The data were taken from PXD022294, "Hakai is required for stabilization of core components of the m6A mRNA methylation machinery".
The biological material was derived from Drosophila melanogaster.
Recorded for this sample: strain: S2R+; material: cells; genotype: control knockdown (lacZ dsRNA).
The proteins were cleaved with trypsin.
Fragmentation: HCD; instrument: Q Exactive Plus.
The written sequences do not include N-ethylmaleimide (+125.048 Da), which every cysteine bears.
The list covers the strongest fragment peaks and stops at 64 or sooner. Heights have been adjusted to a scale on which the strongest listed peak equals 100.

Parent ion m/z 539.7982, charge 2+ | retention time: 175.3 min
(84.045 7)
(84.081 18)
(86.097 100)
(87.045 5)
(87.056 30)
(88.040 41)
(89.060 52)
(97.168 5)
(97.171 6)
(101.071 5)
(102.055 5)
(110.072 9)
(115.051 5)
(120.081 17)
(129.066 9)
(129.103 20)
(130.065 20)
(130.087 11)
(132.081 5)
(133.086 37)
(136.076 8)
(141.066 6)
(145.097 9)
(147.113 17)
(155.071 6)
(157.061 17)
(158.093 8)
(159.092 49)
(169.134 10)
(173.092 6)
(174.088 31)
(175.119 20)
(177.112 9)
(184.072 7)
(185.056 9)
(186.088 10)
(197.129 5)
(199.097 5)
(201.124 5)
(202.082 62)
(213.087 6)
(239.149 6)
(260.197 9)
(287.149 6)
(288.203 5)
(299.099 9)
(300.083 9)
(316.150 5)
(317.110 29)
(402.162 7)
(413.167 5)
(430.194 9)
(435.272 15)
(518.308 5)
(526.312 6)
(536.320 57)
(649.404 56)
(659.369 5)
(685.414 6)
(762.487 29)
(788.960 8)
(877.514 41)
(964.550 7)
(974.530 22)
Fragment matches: imm L/I 86.097, a1+ 87.056, imm D 88.040, imm F 120.081, y1-NH3+ 158.093, a2+ 174.088, y1+ 175.119, b2-H2O+ 184.072, b2-NH3+ 185.056, b2+ 202.082, y2+ 288.203, b3-H2O+ 299.099, b3-NH3+ 300.083, internal SDL 316.150, b3+ 317.110, b4-NH3+ 413.167, b4+ 430.194, y3+ 435.272, y4-H2O+ 518.308, y4+ 536.320, y5+ 649.404, y6+ 762.487, y7+ 877.514, y8+ 964.550
Proposed peptides:
- NSDLLTFLR, firm, 99%
PTMs: none; Molecular formula: C48H79N13O15; Error: -0.0 ppm; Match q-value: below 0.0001; Protein: Lysophosphatidylcholine acyltransferase (LPCAT, Q0KHU5); Residues: 438-446; Species: Drosophila melanogaster; Observed mass: 1077.582 Da; Stretches of unproven order: none